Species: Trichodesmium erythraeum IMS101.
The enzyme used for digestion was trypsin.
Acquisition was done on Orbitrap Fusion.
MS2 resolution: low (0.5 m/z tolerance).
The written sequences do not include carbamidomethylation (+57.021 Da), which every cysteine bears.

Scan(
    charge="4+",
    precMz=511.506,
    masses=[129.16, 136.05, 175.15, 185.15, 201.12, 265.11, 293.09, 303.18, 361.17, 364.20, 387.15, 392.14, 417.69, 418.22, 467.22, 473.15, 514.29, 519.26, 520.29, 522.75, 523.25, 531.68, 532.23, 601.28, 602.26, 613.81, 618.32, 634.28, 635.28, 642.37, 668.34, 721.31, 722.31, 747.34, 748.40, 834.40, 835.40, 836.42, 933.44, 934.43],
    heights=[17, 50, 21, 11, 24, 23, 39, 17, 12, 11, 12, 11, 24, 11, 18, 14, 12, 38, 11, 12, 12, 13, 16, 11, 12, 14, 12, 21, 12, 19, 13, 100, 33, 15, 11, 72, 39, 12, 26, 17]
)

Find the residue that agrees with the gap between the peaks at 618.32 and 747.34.
Observed difference: 129.02. Matching residue: glutamate (E). Residue mass: 129.04.

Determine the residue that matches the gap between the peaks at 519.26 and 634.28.
Gap: 115.02 | Match: aspartate (D) | Residue mass: 115.03

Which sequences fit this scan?
1. FKEVNEAYEVLSDSEKR (prob. 99%)

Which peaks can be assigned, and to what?
- y1, 175.15
- y2, 303.18
- y4, 519.26
- y5, 634.28
- y6, 721.31
- y6^2+, 361.17
- y7, 834.40
- y7^2+, 417.69
- y8, 933.44
- y8^2+, 467.22
- y9^2+, 532.23
- b5, 618.32
- b6, 747.34
- y9-18^2+, 522.75
- b3-18, 387.15
- b5-17, 601.28
- imm(Y), 136.05
- y4 M+1, 520.29
- y6 M+1, 722.31
- y7 M+1, 835.40
- y8 M+1, 934.43

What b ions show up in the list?
b5 and b6.

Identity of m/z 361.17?
m/z 361.17 is assigned as y6^2+, that is, the last 6 residues (SDSEKR), charge 2+.

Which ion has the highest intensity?
m/z 721.31, ion y6, the last 6 residues (SDSEKR), charge 1+.